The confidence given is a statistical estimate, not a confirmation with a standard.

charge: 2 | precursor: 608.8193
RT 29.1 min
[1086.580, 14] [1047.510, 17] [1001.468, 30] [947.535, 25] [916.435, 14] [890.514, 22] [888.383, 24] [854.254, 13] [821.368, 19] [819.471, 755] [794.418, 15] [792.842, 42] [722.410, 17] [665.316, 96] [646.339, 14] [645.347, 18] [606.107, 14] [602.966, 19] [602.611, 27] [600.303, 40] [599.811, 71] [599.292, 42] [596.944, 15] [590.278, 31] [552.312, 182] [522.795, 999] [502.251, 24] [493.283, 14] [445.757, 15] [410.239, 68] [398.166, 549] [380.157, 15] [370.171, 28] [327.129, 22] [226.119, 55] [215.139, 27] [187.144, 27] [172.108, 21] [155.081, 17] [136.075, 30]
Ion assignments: 552.31: y6 | 819.47: y9 +PGL | 410.24: y9++ | 890.51: y10 +A | 445.76: y10++ | 947.54: y11 +G | 522.80: y12++ +P | 327.13: b4 | 398.17: b5 +A | 380.16: b5-H2O | 370.17: a5 | 599.81: precursor-H2O++ | 600.30: precursor-NH3++ | 155.08: int. PG | 226.12: int. PGA
Peptide candidates:
* GDPGAPGLPGPPGK, 99%
Modifications: none
Formula: C54H85N15O17
Precursor error: -0.6 ppm
Matched intensity: 82%
Bonds covered: 5 of 13
Order not shown by the fragments: G1-D2, P6-L8, P9-K14

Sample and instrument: Experimental condition: run type: standard. Tandem mass spectra were obtained by HCD. The sample consists of synthetic peptides.